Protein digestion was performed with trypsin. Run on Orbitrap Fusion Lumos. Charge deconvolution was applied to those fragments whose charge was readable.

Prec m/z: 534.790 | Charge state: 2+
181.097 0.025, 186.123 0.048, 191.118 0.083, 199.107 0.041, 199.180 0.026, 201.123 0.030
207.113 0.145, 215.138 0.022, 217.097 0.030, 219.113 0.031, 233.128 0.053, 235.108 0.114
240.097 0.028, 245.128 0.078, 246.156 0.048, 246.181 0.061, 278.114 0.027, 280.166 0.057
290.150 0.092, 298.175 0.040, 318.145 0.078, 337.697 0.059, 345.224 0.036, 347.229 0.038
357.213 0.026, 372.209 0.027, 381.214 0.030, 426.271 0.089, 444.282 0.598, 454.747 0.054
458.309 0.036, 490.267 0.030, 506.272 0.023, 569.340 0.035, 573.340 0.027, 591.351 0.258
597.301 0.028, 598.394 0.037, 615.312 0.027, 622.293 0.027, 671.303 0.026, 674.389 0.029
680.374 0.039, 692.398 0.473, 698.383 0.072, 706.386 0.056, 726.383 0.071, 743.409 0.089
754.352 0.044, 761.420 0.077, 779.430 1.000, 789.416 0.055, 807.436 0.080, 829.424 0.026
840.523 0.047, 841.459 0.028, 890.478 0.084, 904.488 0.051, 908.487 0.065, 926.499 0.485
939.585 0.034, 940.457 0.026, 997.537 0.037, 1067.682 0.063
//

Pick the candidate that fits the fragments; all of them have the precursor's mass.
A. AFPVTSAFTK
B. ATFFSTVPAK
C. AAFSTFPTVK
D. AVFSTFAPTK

AAFSTFPTVK, labeled C. Count of matched b and y ions: 2 for A, 1 for B, 9 for C and 1 for D.

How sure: high
Peak assignments: 181.097 [int. PT-H2O], 191.118 [int. AF-CO], 199.107 [int. PT], 201.123 [int. TV], 207.113 [int. FS-CO], 217.097 [int. FS-H2O], 219.113 [int. AF], 235.108 [int. FS], 245.128 [int. FP], 246.181 [y2], 280.166 [int. PTV-H2O], 290.150 [b3], 298.175 [int. PTV], 337.697 [y6-H2O^2], 347.229 [y3], 381.214 [y7-H2O^2], 426.271 [y4-H2O], 444.282 [y4], 454.747 [y8-H2O^2], 490.267 [y9-H2O^2], 573.340 [y5-H2O], 591.351 [y5], 674.389 [y6-H2O], 692.398 [y6], 761.420 [y7-H2O], 779.430 [y7], 908.487 [y8-H2O], 926.499 [y8], 997.537 [y9]